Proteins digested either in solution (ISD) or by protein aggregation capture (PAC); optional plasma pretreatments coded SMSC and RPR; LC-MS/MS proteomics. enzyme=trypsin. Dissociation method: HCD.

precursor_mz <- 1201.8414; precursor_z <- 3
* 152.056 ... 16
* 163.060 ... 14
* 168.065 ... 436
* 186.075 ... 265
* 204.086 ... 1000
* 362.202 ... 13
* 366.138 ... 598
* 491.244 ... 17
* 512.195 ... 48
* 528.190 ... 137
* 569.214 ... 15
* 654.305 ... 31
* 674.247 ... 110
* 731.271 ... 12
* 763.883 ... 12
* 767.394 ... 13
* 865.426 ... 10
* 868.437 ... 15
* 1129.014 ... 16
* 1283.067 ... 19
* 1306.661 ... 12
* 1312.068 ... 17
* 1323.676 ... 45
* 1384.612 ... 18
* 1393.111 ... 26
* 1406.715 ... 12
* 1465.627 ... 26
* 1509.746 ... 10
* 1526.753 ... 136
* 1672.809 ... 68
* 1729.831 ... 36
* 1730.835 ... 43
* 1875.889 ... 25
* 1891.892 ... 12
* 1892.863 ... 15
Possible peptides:
1. IVNETLYENTK with an N-glycan of about 2280 Da, composition not settled - 90%
Observed mass: 3602.502 Da
Matched peaks: 204.086 [HexNAc]; 366.138 [HexHexNAc]; 168.065 [HexNAc-2H2O]; 186.075 [HexNAc-H2O]; 528.190 [Hex2HexNAc]; 1526.753 [Y1]; 1672.809 [Y1+Fuc]; 512.195 [HexHexNAcFuc]; 1323.676 [Y0]; 1730.835 [Y2 isotope]; 1729.831 [Y2]; 654.305 [y5]; 1875.889 [Y2+Fuc]; 491.244 [y4]; 868.437 [y7]; 767.394 [y6]; 362.202 [y3]; 763.883 [Y1(2+)]; 1891.892 [Y3]; 865.426 [Y2(2+)]